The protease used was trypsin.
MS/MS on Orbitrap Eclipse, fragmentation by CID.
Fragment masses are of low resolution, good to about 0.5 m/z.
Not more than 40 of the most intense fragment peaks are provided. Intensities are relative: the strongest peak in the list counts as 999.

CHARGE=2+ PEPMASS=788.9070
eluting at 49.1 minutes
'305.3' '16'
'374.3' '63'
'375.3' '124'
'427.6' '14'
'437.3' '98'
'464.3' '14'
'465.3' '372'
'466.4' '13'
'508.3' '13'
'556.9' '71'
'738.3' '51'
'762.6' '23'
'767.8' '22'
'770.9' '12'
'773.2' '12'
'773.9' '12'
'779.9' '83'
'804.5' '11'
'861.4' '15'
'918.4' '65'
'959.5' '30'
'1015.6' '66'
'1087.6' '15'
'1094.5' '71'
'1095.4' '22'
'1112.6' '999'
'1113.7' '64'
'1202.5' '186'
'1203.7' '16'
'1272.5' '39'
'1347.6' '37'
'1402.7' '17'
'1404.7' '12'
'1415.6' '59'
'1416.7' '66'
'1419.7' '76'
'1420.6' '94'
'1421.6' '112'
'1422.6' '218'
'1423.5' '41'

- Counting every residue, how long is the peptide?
  Number of residues: 12.

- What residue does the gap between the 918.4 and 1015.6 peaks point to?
  The interval measures 97.2 and matches proline (P), residue mass 97.1.

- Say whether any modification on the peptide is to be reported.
  Yes; a TMTpro tag on the N-terminus and carbamidomethylation on C1.

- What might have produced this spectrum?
  #1 [+304.2071]-C[+57.0215]PPGGSVQDSLR	99%

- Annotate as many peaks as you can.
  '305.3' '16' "n/a"
'374.3' '63' "n/a"
'375.3' '124' "y3"
'427.6' '14' "n/a"
'437.3' '98' "a1"
'464.3' '14' "n/a"
'465.3' '372' "b1"
'466.4' '13' "b1 isotope"
'508.3' '13' "n/a"
'556.9' '71' "y11++"
'738.3' '51' "n/a"
'762.6' '23' "n/a"
'767.8' '22' "n/a"
'770.9' '12' "n/a"
'773.2' '12' "n/a"
'773.9' '12' "n/a"
'779.9' '83' "precursor-H2O++"
'804.5' '11' "n/a"
'861.4' '15' "n/a"
'918.4' '65' "y9"
'959.5' '30' "b7"
'1015.6' '66' "y10"
'1087.6' '15' "b8"
'1094.5' '71' "y11-H2O"
'1095.4' '22' "y11-H2O isotope"
'1112.6' '999' "y11"
'1113.7' '64' "y11 isotope"
'1202.5' '186' "b9"
'1203.7' '16' "b9 isotope"
'1272.5' '39' "b10-NH3"
'1347.6' '37' "n/a"
'1402.7' '17' "b11"
'1404.7' '12' "n/a"
'1415.6' '59' "n/a"
'1416.7' '66' "n/a"
'1419.7' '76' "n/a"
'1420.6' '94' "n/a"
'1421.6' '112' "n/a"
'1422.6' '218' "n/a"
'1423.5' '41' "n/a"

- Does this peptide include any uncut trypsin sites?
  No, none.

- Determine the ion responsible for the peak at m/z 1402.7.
  Ion: b11. m/z: 1402.7. Corresponds to the first 11 residues (CPPGGSVQDSL), charge 1+.

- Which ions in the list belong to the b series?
  b1, b7, b8, b9 and b11.